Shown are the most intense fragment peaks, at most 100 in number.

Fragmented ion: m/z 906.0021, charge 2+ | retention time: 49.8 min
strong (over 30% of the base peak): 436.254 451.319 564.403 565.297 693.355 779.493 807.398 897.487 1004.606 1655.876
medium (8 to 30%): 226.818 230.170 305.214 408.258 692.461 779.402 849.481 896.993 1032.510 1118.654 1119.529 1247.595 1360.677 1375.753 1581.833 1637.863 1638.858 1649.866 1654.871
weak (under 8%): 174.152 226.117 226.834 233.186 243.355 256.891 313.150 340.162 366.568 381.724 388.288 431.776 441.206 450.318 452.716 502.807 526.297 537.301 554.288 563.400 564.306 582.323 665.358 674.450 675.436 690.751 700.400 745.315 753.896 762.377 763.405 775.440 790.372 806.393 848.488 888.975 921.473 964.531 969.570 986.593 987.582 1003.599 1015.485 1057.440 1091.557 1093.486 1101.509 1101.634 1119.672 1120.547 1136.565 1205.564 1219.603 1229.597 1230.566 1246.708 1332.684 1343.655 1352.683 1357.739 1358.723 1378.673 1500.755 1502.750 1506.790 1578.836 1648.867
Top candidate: (tmtpro)-MEQNPQSQLK(tmtpro) [firm]
Modifications: a TMTpro tag on the N-terminus and a TMTpro tag on K10
Formula: C65[13C]14H133N17[15N]4O24S
Calculated monoisotopic mass: 1809.9904 Da
Share of listed intensity explained: 65%
Backbone bonds with an ion: 8 of 9
Observed mass: 1809.990 Da
Order taken from the database: P5-Q6
Labelled peaks: 451.319 (y1); 564.403 (y2); 692.461 (y3); 779.493 (y4); 1004.606 (y6); 502.807 (y6++); 1118.654 (y7); 1246.708 (y8); 1375.753 (y9); 436.254 (b1); 565.297 (b2); 693.355 (b3); 807.398 (b4); 1032.510 (b6); 1247.595 (b8); 1360.677 (b9); 674.450 (y3-H2O); 675.436 (y3-NH3); 986.593 (y6-H2O); 987.582 (y6-NH3); 1357.739 (y9-H2O); 1358.723 (y9-NH3); 790.372 (b4-NH3); 1015.485 (b6-NH3); 1229.597 (b8-H2O); 1230.566 (b8-NH3); 1343.655 (b9-NH3); 408.258 (a1); 537.301 (a2); 665.358 (a3); 779.402 (a4); 1219.603 (a8); 1332.684 (a9); 896.993 (precursor-H2O++); 897.487 (precursor-NH3++); 226.117 (internal-PQ); 313.150 (internal-PQS); 340.162 (internal-QNP); 441.206 (internal-PQSQ); 305.214 (intact tag)

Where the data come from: Proteins were digested with trypsin. Acquisition was done on Orbitrap Fusion Lumos.